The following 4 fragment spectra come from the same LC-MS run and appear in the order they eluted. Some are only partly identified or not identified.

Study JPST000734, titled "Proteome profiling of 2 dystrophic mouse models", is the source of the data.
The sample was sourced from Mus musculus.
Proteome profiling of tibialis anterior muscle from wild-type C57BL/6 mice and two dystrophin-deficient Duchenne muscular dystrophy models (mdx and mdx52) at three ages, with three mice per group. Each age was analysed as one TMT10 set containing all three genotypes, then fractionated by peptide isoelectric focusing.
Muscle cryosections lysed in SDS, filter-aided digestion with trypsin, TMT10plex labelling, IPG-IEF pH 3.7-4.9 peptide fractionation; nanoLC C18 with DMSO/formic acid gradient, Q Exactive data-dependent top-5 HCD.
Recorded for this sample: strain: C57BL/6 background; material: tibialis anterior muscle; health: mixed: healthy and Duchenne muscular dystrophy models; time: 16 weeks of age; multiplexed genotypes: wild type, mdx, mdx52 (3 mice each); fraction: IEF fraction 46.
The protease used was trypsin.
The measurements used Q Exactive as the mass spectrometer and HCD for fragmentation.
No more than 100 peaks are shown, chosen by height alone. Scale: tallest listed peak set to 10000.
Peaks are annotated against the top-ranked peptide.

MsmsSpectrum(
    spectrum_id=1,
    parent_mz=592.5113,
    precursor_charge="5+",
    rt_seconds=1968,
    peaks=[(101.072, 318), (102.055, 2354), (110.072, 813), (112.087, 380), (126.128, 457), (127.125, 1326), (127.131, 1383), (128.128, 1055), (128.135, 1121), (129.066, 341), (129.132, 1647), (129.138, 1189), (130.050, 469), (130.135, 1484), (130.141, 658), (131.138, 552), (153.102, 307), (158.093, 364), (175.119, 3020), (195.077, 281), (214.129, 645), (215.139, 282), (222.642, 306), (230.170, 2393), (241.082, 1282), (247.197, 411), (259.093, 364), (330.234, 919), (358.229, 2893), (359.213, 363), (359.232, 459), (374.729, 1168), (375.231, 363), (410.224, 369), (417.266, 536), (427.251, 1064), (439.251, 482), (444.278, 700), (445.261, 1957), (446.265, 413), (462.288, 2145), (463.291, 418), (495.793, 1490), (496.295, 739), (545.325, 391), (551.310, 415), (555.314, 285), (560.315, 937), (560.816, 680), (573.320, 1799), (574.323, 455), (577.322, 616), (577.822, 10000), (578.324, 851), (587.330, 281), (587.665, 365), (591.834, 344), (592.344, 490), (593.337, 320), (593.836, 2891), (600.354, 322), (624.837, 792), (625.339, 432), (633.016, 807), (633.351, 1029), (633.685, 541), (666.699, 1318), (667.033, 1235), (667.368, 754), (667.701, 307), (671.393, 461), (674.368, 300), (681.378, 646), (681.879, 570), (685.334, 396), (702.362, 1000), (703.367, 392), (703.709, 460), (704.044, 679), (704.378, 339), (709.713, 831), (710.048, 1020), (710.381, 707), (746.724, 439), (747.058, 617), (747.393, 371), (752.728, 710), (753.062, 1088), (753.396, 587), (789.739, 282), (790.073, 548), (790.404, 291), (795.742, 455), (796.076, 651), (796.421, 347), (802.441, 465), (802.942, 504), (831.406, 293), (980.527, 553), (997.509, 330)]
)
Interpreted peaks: 175.119 y1 +R, 374.729 y4^2+ +K[+229.1629]SE, 439.251 y5^2+ +E, 495.793 y6^2+ +L, 560.315 y7^2+ +E, 624.837 y8^2+ +E, 681.378 y9^2+ +I, 802.441 y11^2+ +LE, 587.330 y12^3+ +R, 633.016 y13^3+ +H, 666.699 y14^3+ +T, 709.713 y15^3+ +E, 752.728 y16^3+ +E, 795.742 y17^3+ +E, 358.229 b1 +[+229.1629]-Q, 445.261 b2 +S, 573.320 b3 +Q, 702.362 b4 +E, 831.406 b5 +E, 158.093 y1-NH3, 551.310 y7-H2O^2+, 427.251 b2-H2O, 555.314 b3-H2O, 685.334 b4-NH3, 330.234 a1, 417.266 a2, 545.325 a3, 674.368 a4, 241.082 internal EE-H2O, 259.093 internal EE, 101.072 immonium Q, 102.055 immonium E, 110.072 immonium H, 112.087 immonium R-NH3, 230.170 intact tag, 126.128 reporter ion, 127.125 reporter ion, 127.131 reporter ion, 128.128 reporter ion, 128.135 reporter ion, 129.132 reporter ion, 129.138 reporter ion, 130.135 reporter ion, 130.141 reporter ion, 131.138 reporter ion, 359.232 b1 isotope, 375.231 y4^2+ isotope, 446.265 b2 isotope, 496.295 y6^2+ isotope, 560.816 y7^2+ isotope, 574.323 b3 isotope, 587.665 y12^3+ isotope, 625.339 y8^2+ isotope, 633.351 y13^3+ isotope, 633.685 y13^3+ 2nd isotope, 667.033 y14^3+ isotope, 667.368 y14^3+ 2nd isotope, 667.701 y14^3+ 3rd isotope, 681.879 y9^2+ isotope, 703.367 b4 isotope, 710.048 y15^3+ isotope, 710.381 y15^3+ 2nd isotope, 753.062 y16^3+ isotope, 753.396 y16^3+ 2nd isotope, 796.076 y17^3+ isotope, 802.942 y11^2+ isotope
Best match: [+229.1629]-QSQEEETHRLEIEELEK[+229.1629]SER as its M+1 isotope [0.99]

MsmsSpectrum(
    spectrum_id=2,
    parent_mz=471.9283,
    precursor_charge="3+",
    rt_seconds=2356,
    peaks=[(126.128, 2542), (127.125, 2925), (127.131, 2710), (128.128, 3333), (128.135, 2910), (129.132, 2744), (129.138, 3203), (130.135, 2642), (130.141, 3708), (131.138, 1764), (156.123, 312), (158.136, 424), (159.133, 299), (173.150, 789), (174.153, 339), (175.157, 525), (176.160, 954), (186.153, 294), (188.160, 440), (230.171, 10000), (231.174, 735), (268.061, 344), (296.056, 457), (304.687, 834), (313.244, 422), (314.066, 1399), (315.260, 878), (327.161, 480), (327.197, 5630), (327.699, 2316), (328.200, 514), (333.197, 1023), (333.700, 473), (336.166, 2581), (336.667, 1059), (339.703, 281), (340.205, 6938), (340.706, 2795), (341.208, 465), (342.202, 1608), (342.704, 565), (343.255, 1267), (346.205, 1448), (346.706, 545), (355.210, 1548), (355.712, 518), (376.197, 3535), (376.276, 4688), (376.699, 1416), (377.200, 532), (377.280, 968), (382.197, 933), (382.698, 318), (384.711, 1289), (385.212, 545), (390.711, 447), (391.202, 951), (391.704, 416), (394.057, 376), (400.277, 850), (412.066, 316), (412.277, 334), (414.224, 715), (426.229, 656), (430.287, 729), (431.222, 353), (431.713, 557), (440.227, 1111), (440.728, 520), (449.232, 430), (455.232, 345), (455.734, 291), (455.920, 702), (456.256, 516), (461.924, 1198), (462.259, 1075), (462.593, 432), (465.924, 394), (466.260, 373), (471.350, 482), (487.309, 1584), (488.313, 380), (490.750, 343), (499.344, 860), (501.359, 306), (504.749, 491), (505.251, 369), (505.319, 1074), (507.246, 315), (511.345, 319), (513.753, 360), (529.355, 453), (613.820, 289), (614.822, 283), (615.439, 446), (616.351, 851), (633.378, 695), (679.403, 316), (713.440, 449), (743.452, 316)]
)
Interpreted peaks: 376.276 y1 +K[+229.1629], 505.319 y2 +E, 633.378 y3 +Q, 343.255 b1 +[+229.1629]-L, 430.287 b2 +S, 529.355 b3 +V, 487.309 y2-H2O, 616.351 y3-NH3, 412.277 b2-H2O, 511.345 b3-H2O, 315.260 a1, 501.359 a3, 465.924 parent-H2O^3+, 230.171 intact tag, 126.128 reporter ion, 127.125 reporter ion, 127.131 reporter ion, 128.128 reporter ion, 128.135 reporter ion, 129.132 reporter ion, 129.138 reporter ion, 130.135 reporter ion, 130.141 reporter ion, 131.138 reporter ion, 231.174 intact tag isotope, 377.280 y1 isotope, 466.260 parent-H2O^3+ isotope, 488.313 y2-H2O isotope
Best match: [+229.1629]-LSVVDQEK[+229.1629] and a calcium ion in place of two protons (+37.947 Da), position not fixed by the fragments [0.90]

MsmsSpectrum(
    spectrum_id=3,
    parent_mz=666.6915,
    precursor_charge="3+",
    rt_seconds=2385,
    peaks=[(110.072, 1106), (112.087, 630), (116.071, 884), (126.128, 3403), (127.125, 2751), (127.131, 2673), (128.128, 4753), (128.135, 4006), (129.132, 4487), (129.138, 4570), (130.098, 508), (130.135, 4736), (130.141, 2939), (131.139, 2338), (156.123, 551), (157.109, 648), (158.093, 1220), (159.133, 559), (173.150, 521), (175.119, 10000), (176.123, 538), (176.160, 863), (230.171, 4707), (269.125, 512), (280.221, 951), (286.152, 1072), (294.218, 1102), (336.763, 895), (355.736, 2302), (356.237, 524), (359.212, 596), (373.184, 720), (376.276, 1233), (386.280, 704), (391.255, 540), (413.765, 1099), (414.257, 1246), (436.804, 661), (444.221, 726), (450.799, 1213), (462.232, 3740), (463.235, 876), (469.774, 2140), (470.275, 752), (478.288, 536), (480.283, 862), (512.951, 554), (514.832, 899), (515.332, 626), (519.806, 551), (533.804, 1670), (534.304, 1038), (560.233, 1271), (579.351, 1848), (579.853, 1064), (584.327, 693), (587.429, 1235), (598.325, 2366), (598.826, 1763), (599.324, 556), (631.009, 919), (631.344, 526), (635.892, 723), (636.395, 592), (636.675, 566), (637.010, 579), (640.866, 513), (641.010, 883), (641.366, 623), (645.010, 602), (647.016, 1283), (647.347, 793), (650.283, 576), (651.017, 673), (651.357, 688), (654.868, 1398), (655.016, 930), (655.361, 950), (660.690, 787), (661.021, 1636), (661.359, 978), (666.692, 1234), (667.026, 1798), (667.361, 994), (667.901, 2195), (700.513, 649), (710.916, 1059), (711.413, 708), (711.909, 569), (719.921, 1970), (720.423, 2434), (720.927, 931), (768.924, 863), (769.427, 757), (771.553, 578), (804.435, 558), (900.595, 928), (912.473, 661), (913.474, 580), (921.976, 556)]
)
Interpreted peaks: 175.119 y1 +R, 462.232 y4 +ASE, 587.429 b1 +[+229.1629]-K[+229.1629], 294.218 b1^2+, 700.513 b2 +I, 771.553 b3 +A, 386.280 b3^2+, 900.595 b4 +E, 450.799 b4^2+, 514.832 b5^2+ +Q, 598.325 b6^2+ +E[+37.9469], 654.868 b7^2+ +L, 768.924 b9^2+ +LD, 804.435 b10^2+ +A, 912.473 b12^2+ +SE, 157.109 y1-H2O, 158.093 y1-NH3, 286.152 y2-H2O, 373.184 y3-H2O, 444.221 y4-H2O, 560.233 y5-NH3, 660.690 parent-H2O^3+, 661.021 parent-NH3^3+, 666.692 parent^3+, 112.087 immonium R-NH3, 230.171 intact tag, 126.128 reporter ion, 127.125 reporter ion, 127.131 reporter ion, 128.128 reporter ion, 128.135 reporter ion, 129.132 reporter ion, 129.138 reporter ion, 130.135 reporter ion, 130.141 reporter ion, 131.139 reporter ion, 176.123 y1 isotope, 463.235 y4 isotope, 515.332 b5^2+ isotope, 598.826 b6^2+ isotope, 599.324 b6^2+ 2nd isotope, 661.359 parent-NH3^3+ isotope, 667.026 parent^3+ isotope, 667.361 parent^3+ 2nd isotope, 769.427 b9^2+ isotope
Best match: [+229.1629]-K[+229.1629]IAEQELLDASER + a calcium ion in place of two protons (+37.947 Da) (site open) [0.90]

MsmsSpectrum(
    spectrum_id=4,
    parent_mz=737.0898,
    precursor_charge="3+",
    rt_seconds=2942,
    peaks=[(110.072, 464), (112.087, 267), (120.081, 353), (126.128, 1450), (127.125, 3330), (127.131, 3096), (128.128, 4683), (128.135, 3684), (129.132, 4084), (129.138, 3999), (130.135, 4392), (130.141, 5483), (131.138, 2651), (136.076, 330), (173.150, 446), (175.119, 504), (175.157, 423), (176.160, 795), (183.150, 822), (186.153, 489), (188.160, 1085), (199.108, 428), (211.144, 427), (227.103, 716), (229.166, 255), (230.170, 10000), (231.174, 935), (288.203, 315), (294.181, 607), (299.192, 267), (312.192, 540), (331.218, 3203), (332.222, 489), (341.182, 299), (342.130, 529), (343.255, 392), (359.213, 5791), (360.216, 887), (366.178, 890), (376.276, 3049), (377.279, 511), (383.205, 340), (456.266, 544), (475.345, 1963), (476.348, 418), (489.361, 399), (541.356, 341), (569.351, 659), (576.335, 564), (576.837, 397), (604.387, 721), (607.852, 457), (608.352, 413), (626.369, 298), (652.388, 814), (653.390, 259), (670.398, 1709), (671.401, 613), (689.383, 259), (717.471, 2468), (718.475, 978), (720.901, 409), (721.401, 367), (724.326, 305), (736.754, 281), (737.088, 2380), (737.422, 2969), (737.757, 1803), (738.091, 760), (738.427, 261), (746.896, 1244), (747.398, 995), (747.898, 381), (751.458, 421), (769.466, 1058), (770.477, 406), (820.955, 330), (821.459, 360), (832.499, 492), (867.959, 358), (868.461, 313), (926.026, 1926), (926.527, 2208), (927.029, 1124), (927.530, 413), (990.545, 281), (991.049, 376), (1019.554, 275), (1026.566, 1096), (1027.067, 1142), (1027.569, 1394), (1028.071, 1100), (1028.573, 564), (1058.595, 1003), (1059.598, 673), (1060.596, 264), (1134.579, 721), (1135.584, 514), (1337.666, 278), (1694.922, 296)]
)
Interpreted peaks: none made
Best match: no confident match